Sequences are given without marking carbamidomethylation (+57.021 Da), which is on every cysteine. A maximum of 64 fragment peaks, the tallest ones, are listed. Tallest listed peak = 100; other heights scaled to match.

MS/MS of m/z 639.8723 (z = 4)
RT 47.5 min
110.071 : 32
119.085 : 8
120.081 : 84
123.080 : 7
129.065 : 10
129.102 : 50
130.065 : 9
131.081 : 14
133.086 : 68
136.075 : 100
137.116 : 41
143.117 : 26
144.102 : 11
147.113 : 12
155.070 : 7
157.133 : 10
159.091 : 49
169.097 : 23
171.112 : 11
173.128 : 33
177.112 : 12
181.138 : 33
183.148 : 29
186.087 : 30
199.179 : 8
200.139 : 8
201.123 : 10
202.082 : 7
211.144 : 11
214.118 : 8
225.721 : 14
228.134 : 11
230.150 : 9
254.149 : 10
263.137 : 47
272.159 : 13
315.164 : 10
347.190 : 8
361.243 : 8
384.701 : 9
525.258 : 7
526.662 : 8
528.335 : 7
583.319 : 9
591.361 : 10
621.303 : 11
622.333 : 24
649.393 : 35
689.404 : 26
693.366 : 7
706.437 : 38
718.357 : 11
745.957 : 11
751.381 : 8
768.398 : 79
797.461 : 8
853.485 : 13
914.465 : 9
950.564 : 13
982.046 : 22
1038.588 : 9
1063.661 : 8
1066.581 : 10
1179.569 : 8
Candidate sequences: {"RPTVEQGLGQLSNLLNSKLFLTK": "90%"}
Elemental formula: C114H194N32O34; Calculated mass: 2555.4435 Da; Mass error: +6.5 ppm; Share of listed intensity explained: 29%; Cleavages seen: 8 of 22; Source protein: Plexin-B1 (PLXNB1, O43157); Measured neutral mass: 2555.460 Da
Interpreted peaks: 120.081 imm(F), 129.102 y1-H2O, 147.113 y1, 228.134 internal GLG, 230.150 y2-H2O, 315.164 internal LSN, 347.190 b6-H2O^2+, 361.243 y3, 384.701 b7^2+, 583.319 b5, 689.404 y12^2+, 693.366 b6-H2O, 745.957 y13^2+, 751.381 b7-NH3, 768.398 b7, 950.564 y8, 1063.661 y9, 1066.581 b10

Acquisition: The sample was sourced from Homo sapiens. Sample conditions: material: primary proximal tubular epithelial cells; method: SILAC spike-in (heavy reference), Q Exactive. Fragmentation by HCD.